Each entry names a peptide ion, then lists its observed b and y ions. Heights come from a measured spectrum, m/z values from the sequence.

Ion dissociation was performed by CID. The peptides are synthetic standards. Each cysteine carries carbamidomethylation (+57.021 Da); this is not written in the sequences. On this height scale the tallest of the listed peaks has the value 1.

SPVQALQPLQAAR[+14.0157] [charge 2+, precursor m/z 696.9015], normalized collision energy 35
[
pic 260.172 / 0.01 = y2
pic 284.160 / 0.03 = b3
pic 331.209 / 0.03 = y3
pic 412.219 / 0.07 = b4
pic 455.777 / 0.02 = y8++
pic 459.267 / 0.03 = y4
pic 483.256 / 0.12 = b5
pic 555.325 / 0.04 = y10++
pic 572.352 / 0.02 = y5
pic 596.340 / 0.24 = b6
pic 604.859 / 0.06 = y11++
pic 653.385 / 0.07 = y12++
pic 669.404 / 1.00 = y6
pic 724.399 / 0.30 = b7
pic 797.463 / 0.43 = y7
pic 910.547 / 0.29 = y8
pic 934.536 / 0.03 = b9
pic 981.584 / 0.23 = y9
pic 1062.594 / 0.04 = b10
pic 1109.643 / 0.08 = y10
pic 1133.631 / 0.01 = b11
pic 1204.668 / 0.04 = b12
pic 1208.711 / 0.02 = y11
]

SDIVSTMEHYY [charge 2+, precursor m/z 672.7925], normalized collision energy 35
[
pic 203.066 / 0.02 = b2
pic 316.150 / 0.45 = b3
pic 345.145 / 0.10 = y2
pic 415.219 / 0.35 = b4
pic 422.171 / 0.02 = y6++
pic 465.687 / 0.03 = y7++
pic 482.203 / 0.13 = y3
pic 500.724 / 0.04 = b9++
pic 502.251 / 0.12 = b5
pic 515.221 / 0.02 = y8++
pic 571.763 / 0.11 = y9++
pic 582.255 / 0.25 = b10++
pic 603.298 / 0.10 = b6
pic 611.246 / 0.26 = y4
pic 629.276 / 0.17 = y10++
pic 734.339 / 0.09 = b7
pic 742.286 / 0.29 = y5
pic 843.334 / 0.22 = y6
pic 863.382 / 0.05 = b8
pic 930.366 / 1.00 = y7
pic 1000.440 / 0.16 = b9
pic 1029.435 / 0.42 = y8
pic 1142.519 / 0.04 = y9
pic 1163.504 / 0.20 = b10
]

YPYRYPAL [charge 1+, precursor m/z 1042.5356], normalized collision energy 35
[
pic 300.192 / 0.02 = y3
pic 424.187 / 0.05 = b3
pic 463.255 / 0.11 = y4
pic 580.288 / 1.00 = b4
pic 619.356 / 0.48 = y5
pic 743.351 / 0.57 = b5
pic 782.420 / 0.26 = y6
pic 840.404 / 0.03 = b6
pic 879.472 / 0.09 = y7
pic 911.441 / 0.36 = b7
]

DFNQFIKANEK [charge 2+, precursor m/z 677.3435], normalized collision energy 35
[
pic 263.103 / 0.16 = b2
pic 276.155 / 0.14 = y2
pic 390.198 / 0.33 = y3
pic 461.235 / 0.92 = y4
pic 482.748 / 0.04 = b8++
pic 489.274 / 0.02 = y8++
pic 539.769 / 0.03 = b9++
pic 546.296 / 0.40 = y9++
pic 589.330 / 0.03 = y5
pic 604.291 / 0.02 = b10++
pic 619.830 / 1.00 = y10++
pic 652.273 / 0.14 = b5
pic 702.414 / 0.03 = y6
pic 849.483 / 0.01 = y7
pic 893.452 / 0.27 = b7
pic 964.489 / 0.58 = b8
pic 1078.532 / 0.05 = b9
pic 1091.584 / 0.14 = y9
pic 1207.574 / 0.12 = b10
]

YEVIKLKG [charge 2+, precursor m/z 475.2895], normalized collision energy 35
[
pic 204.134 / 0.04 = y2
pic 293.113 / 0.81 = b2
pic 317.218 / 0.06 = y3
pic 329.237 / 0.08 = y6++
pic 392.182 / 0.20 = b3
pic 393.758 / 0.06 = y7++
pic 437.773 / 0.15 = b7++
pic 445.313 / 0.17 = y4
pic 505.266 / 0.03 = b4
pic 558.397 / 0.41 = y5
pic 657.466 / 1.00 = y6
pic 746.445 / 0.05 = b6
pic 786.508 / 0.07 = y7
]

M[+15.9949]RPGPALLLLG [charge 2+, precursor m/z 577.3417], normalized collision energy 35
[
pic 189.123 / 0.02 = y2
pic 302.207 / 0.01 = y3
pic 304.144 / 0.02 = b2
pic 415.292 / 0.01 = y4
pic 426.742 / 0.07 = b8++
pic 483.284 / 0.54 = b9++
pic 539.826 / 1.00 = b10++
pic 739.392 / 0.03 = b7
pic 850.540 / 0.03 = y9
pic 852.476 / 0.06 = b8
pic 965.560 / 0.09 = b9
]

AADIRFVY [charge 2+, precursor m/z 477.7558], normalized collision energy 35
[
pic 182.081 / 0.47 = y1
pic 258.108 / 0.21 = b3
pic 281.150 / 0.03 = y2
pic 337.685 / 0.02 = b6++
pic 371.193 / 0.15 = b4
pic 387.219 / 0.31 = b7++
pic 428.218 / 0.04 = y3
pic 527.294 / 0.07 = b5
pic 584.319 / 0.34 = y4
pic 674.362 / 0.06 = b6
pic 697.403 / 0.28 = y5
pic 773.430 / 1.00 = b7
]

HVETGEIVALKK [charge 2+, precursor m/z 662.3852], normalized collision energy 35
[
pic 237.135 / 0.09 = b2
pic 275.208 / 0.02 = y2
pic 366.177 / 0.01 = b3
pic 433.224 / 0.03 = b8++
pic 459.329 / 0.04 = y4
pic 467.225 / 0.01 = b4
pic 468.743 / 0.04 = b9++
pic 558.397 / 0.06 = y5
pic 593.856 / 0.04 = y11++
pic 653.289 / 1.00 = b6
pic 671.481 / 0.01 = y6
pic 766.373 / 0.03 = b7
pic 800.524 / 0.01 = y7
pic 857.545 / 0.03 = y8
pic 865.441 / 0.05 = b8
pic 936.479 / 0.06 = b9
pic 958.593 / 0.07 = y9
pic 1049.563 / 0.10 = b10
pic 1087.636 / 0.28 = y10
pic 1177.658 / 0.03 = b11
pic 1186.704 / 0.04 = y11
]

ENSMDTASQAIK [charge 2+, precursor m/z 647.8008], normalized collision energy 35
[
pic 244.093 / 0.12 = b2
pic 260.197 / 0.11 = y2
pic 331.125 / 0.26 = b3
pic 359.708 / 0.03 = y7++
pic 417.222 / 0.08 = y8++
pic 459.293 / 0.19 = y4
pic 462.165 / 0.06 = b4
pic 526.258 / 0.13 = y10++
pic 546.325 / 0.82 = y5
pic 577.192 / 0.09 = b5
pic 583.280 / 0.21 = y11++
pic 617.362 / 0.56 = y6
pic 678.240 / 0.05 = b6
pic 718.409 / 0.62 = y7
pic 749.277 / 0.09 = b7
pic 833.436 / 1.00 = y8
pic 836.309 / 0.06 = b8
pic 964.368 / 0.21 = b9
pic 1035.405 / 0.10 = b10
pic 1051.509 / 0.30 = y10
pic 1148.489 / 0.21 = b11
pic 1165.552 / 0.11 = y11
]

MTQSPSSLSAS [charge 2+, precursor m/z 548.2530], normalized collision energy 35
[
pic 177.087 / 0.10 = y2
pic 233.095 / 0.05 = b2
pic 264.119 / 0.30 = y3
pic 361.154 / 0.15 = b3
pic 377.203 / 0.30 = y4
pic 448.186 / 0.90 = b4
pic 464.235 / 0.25 = y5
pic 632.271 / 0.20 = b6
pic 648.320 / 1.00 = y7
pic 719.303 / 0.30 = b7
pic 735.352 / 0.45 = y8
pic 832.387 / 0.95 = b8
pic 863.411 / 0.10 = y9
pic 919.419 / 0.35 = b9
pic 990.456 / 0.20 = b10
]

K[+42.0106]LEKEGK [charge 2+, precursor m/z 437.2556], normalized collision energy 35
[
pic 147.113 / 0.05 = y1
pic 204.134 / 0.62 = y2
pic 284.197 / 0.28 = b2
pic 333.177 / 0.09 = y3
pic 335.692 / 0.02 = b5++
pic 352.203 / 0.01 = y6++
pic 364.203 / 0.02 = b6++
pic 413.239 / 0.26 = b3
pic 461.272 / 0.23 = y4
pic 541.334 / 0.14 = b4
pic 590.314 / 0.69 = y5
pic 670.377 / 1.00 = b5
pic 703.398 / 0.13 = y6
pic 727.398 / 0.17 = b6
]

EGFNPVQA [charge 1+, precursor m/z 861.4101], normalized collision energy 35
[
pic 414.235 / 0.92 = y4
pic 448.183 / 0.10 = b4
pic 528.278 / 0.32 = y5
pic 545.235 / 0.06 = b5
pic 644.304 / 0.66 = b6
pic 675.346 / 0.05 = y6
pic 732.367 / 0.01 = y7
pic 772.362 / 1.00 = b7
]

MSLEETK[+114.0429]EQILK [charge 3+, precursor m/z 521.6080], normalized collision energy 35
[
pic 219.080 / 0.07 = b2
pic 260.197 / 0.07 = y2
pic 332.164 / 0.02 = b3
pic 373.281 / 0.05 = y3
pic 436.764 / 0.09 = y6++
pic 461.206 / 0.03 = b4
pic 467.221 / 0.02 = b7++
pic 487.287 / 0.12 = y7++
pic 501.340 / 0.08 = y4
pic 551.809 / 0.05 = y8++
pic 590.249 / 0.04 = b5
pic 595.772 / 0.02 = b9++
pic 616.330 / 0.12 = y9++
pic 630.382 / 0.17 = y5
pic 652.314 / 0.04 = b10++
pic 672.872 / 0.83 = y10++
pic 691.297 / 0.03 = b6
pic 708.856 / 0.05 = b11++
pic 716.388 / 1.00 = y11++
pic 872.520 / 0.01 = y6
pic 973.568 / 0.02 = y7
]